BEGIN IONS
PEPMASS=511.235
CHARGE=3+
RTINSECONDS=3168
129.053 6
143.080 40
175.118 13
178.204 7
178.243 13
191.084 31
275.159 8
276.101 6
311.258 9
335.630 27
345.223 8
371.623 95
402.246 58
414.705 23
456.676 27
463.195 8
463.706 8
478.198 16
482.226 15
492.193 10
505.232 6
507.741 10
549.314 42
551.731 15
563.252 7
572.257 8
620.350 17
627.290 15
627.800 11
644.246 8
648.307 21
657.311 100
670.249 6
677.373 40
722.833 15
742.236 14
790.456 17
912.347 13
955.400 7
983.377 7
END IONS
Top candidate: SMGLEADLGAFGGIR + a calcium ion in place of two protons (+37.947 Da) (site open) (confidence 90%)
Neutral mass: 1530.683 Da
What each peak is: y1 = 175.12 | y3 = 345.22 | y4 = 402.25 | y5 = 549.31 | y5^2 = 275.16 | y6 = 620.35 | y7 = 677.37 | y8 = 790.46 | y10^2 = 507.74 | y11^2 = 572.26 | y13^2 = 657.31 | y14^2 = 722.83 | y14^3 = 482.23 | b3 = 276.10 | b7 = 742.24 | b9 = 912.35 | b10 = 983.38 | y9-NH3^2 = 463.71 | y11-H2O^2 = 563.25 | y13-H2O^2 = 648.31 | a2 = 191.08 | parent-H2O^3 = 505.23

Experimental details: In terms of species, the sample is from Pyropia haitanensis. Conditions of this sample: material: thalli; treatment: hydrated (control). Digestion of the proteins employed trypsin. For these measurements the instrument was Orbitrap Fusion Lumos and fragmentation was done by HCD.